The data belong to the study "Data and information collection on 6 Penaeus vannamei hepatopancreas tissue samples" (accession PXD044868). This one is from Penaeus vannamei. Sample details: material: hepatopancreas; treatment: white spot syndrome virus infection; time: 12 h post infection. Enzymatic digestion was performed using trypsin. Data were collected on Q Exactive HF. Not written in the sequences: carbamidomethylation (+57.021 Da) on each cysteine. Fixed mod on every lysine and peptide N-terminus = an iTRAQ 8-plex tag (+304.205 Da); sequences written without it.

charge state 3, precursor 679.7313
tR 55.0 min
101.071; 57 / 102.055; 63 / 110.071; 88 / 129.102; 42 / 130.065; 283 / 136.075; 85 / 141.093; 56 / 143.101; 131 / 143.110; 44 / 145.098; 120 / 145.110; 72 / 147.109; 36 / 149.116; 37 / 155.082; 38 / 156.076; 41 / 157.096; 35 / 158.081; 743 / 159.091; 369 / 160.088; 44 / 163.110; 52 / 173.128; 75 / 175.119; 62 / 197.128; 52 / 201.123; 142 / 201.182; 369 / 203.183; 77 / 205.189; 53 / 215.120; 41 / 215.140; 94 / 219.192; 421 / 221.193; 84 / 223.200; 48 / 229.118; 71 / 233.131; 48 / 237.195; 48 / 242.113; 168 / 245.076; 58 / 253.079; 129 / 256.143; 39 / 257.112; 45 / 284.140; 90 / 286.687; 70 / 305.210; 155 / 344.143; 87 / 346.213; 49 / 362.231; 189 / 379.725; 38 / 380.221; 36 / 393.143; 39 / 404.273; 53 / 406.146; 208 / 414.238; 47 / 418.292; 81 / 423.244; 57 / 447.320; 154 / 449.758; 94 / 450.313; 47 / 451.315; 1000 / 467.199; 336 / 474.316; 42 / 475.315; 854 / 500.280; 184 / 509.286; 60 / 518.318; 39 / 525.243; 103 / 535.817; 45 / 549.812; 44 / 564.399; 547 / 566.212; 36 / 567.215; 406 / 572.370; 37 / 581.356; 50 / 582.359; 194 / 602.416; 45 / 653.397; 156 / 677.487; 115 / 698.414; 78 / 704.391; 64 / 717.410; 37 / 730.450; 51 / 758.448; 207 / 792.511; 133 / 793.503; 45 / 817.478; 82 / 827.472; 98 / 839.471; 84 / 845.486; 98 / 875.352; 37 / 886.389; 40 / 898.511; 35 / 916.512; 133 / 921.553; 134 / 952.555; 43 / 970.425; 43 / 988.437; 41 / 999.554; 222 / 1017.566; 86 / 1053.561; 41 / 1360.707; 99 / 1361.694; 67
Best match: GLPWSATVEDILK
Probability: 0.99
Modified residues: only the fixed ones
Error: -2.3 ppm
Matched intensity: 39%
Bonds covered: 12 of 12
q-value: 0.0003
Protein match: Putative heterogeneous nuclear ribonucleoprotein H2 isoform X2 (C7M84_016480, A0A423SN10)
Residues: 25-37
Taxon: Penaeus vannamei
Precursor neutral mass: 2036.172 Da
Peak identities: y1 (451.315) | y2 (564.399) | y3 (677.487) | y4 (792.511) | y5 (921.553) | b1 (362.231) | b2 (475.315) | b3 (572.370) | b4 (758.448) | b5 (845.486) | b6 (916.512) | b7 (1017.566) | b10 (1360.707) | b5-H2O (827.472) | b6-H2O (898.511) | b7-H2O (999.554) | a2 (447.320) | a4 (730.450) | int VED (344.143) | imm(E) (102.055) | imm(W) (159.091) | cleaved tag (305.210)